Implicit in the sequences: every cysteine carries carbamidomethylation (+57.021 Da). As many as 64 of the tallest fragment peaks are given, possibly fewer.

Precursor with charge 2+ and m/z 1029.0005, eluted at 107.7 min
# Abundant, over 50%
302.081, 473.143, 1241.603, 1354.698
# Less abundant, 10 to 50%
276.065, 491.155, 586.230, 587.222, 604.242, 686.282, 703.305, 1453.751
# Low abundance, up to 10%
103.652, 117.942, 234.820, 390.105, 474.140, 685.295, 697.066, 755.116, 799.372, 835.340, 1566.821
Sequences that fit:
1. DCNTIVLPYSATAEDIFK - good
Modifications: only the fixed ones; Monoisotopic mass: 2055.9823 Da; Error: +2.0 ppm; Share of listed intensity explained: 82%; Cleavages seen: 6 of 17; Residues whose order the peaks leave open: D1-C2, P8-K18
Ion assignments:
b2 276.065
b3 390.105
b4-H2O 473.143
b4 491.155
b5-H2O 586.230
b5-NH3 587.222
b5 604.242
b6-H2O 685.295
b6-NH3 686.282
b6 703.305
b7-NH3 799.372
y11 1241.603
y12 1354.698
y13 1453.751
y14 1566.821

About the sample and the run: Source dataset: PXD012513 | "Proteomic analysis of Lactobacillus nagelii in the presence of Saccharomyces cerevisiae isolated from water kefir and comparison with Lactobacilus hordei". Proteins were cut into peptides with trypsin. Fragmentation was carried out by HCD, with Q Exactive HF as the instrument.